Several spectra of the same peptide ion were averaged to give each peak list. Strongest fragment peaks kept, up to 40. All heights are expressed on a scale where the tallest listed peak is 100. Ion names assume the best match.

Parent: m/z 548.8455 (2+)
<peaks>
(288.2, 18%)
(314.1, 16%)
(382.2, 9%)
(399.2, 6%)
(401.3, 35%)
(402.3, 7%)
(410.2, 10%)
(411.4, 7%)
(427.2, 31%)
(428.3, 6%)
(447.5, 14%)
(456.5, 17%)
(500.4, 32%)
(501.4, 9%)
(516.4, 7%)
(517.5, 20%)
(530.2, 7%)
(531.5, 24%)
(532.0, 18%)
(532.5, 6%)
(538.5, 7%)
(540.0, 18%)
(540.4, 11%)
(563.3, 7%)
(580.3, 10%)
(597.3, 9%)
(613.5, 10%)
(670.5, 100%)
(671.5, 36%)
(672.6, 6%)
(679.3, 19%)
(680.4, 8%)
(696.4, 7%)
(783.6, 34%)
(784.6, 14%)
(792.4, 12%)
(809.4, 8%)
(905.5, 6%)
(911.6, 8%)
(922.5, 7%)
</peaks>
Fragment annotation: 288.2: y2, 401.3: y3, 500.4: y4, 613.5: y5, 670.5: y6, 783.6: y7, 911.6: y8, 456.5: y8^2+, 314.1: b3, 427.2: b4, 597.3: b6, 696.4: b7, 809.4: b8, 922.5: b9, 410.2: b4-NH3, 580.3: b6-NH3, 679.3: b7-NH3, 792.4: b8-NH3, 905.5: b9-NH3, 399.2: a4, 540.0: precursor-H2O^2+, 402.3: y3 M+1, 428.3: b4 M+1, 501.4: y4 M+1, 671.5: y6 M+1, 680.4: b7-NH3 M+1, 784.6: y7 M+1
Candidates:
  ANQIGLVLLR: 99%
PTMs: none
Monoisotopic mass: 1095.6764 Da
Stretches of unproven order: A1-N2

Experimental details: The biological material was derived from Rattus norvegicus. Frag. method: CID. Expect fragment mass errors of up to 0.5 m/z.